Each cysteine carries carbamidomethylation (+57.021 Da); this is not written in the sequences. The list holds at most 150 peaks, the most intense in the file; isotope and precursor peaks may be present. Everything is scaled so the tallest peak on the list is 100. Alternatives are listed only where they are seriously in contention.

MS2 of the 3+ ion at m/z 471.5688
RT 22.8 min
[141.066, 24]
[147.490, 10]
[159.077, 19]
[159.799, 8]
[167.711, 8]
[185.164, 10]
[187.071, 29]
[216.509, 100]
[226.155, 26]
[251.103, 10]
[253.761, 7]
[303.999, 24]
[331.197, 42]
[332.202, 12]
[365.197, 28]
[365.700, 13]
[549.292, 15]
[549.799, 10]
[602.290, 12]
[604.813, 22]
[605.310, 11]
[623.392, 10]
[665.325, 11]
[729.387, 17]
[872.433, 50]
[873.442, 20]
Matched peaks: 159.08 is a2, 187.07 is b2, 331.20 is y3, 332.20 is y3 isotope, 549.29 is y10++, 604.81 is y11-H2O++, 605.31 is y11-H2O++ isotope, 872.43 is y8, 873.44 is y8 isotope
Interpretation: ADEPKPSEEVPSK
Estimated probability: 0.90
PTMs: none | Calculated mass: 1411.6831 Da | Error: +1.0 ppm | Intensity explained: 40% | Backbone bonds with an ion: 4 of 12 | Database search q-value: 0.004 | Organism: Danio rerio | Observed mass: 1411.685 Da

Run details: Sample origin: Danio rerio. Sample details: material: photoreceptor outer segments (retina); genotype: bbs1 knockout; time: adult, 5 months; extract: sucrose gradient enriched outer segments. Peptides were produced with trypsin as the protease. The measurements used Q Exactive HF as the mass spectrometer and HCD for fragmentation.